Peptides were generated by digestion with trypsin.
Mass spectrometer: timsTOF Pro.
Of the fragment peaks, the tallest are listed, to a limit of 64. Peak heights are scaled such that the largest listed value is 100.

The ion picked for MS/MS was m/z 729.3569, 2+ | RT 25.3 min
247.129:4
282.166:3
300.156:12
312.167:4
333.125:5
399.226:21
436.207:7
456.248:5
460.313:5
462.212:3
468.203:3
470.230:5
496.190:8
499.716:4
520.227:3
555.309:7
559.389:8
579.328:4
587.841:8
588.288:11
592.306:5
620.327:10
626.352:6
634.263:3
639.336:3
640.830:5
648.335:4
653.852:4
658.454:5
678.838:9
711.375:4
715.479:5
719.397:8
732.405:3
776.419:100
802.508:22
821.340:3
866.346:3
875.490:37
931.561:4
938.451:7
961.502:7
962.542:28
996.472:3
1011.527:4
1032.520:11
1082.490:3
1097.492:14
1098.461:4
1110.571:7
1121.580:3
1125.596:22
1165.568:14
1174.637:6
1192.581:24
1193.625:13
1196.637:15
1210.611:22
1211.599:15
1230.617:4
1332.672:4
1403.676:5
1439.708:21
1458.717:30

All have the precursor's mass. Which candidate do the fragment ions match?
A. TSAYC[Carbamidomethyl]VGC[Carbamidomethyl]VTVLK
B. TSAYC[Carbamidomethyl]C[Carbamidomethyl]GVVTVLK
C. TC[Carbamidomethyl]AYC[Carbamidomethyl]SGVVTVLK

Selected: C, TC[Carbamidomethyl]AYC[Carbamidomethyl]SGVVTVLK.

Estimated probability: 99%
Labelled peaks: y4 (460.31), y5 (559.39), y6 (658.45), y7 (715.48), y8 (802.51), y9 (962.54), y10 (1125.60), y11 (1196.64), y12++ (678.84), b3 (333.13), b4 (496.19)